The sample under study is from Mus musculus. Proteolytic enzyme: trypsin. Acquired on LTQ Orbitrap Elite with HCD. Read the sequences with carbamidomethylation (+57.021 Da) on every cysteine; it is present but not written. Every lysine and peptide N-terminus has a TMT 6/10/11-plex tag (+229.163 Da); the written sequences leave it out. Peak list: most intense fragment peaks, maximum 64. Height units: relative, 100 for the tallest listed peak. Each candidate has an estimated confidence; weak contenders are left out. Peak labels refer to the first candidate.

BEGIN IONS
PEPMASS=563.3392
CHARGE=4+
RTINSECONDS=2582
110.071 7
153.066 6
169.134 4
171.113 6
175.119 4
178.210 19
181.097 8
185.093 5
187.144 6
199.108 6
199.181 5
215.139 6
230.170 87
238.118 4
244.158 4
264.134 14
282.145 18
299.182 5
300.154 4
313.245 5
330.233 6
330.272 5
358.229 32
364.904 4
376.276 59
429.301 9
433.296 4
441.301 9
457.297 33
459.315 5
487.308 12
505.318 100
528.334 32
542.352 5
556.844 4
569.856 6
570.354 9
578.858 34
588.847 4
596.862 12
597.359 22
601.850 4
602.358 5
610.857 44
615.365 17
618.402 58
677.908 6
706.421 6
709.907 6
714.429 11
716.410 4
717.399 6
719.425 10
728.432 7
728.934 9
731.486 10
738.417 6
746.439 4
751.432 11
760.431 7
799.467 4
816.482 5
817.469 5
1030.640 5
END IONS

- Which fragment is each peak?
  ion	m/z
y1 +K	376.276
y2 +E	505.318
y3 +I	618.402
y4 +I	731.486
y7 +PTT	1030.640
b1 +Q	358.229
b2 +V	457.297
b3 +A	528.334
b4 +S	615.365
b7 2+ +M(+15.99)TK	610.857
b9 2+ +PT	709.907
b10 2+ +T	760.431
y2-H2O	487.308
y2-H2O 2+	244.158
b4-H2O	597.359
b7-H2O 2+	601.850
b10-H2O 2+	751.432
a1	330.233
a2	429.301
internal-VA	171.113
internal-PT-H2O	181.097
internal-TI-CO	187.144
internal-PT	199.108
internal-TI	215.139
internal-PTT-H2O	282.145
internal-PTT	300.154
internal-TK-H2O	441.301
internal-TK	459.315
cleaved tag	230.170

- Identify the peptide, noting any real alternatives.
  QVASM(+15.99)TKPTTIIEK, probability 0.99

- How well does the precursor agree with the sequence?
  Theoretical m/z = 563.3391, thus error = +0.2 ppm.

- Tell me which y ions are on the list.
  y1, y2, y3, y4 and y7.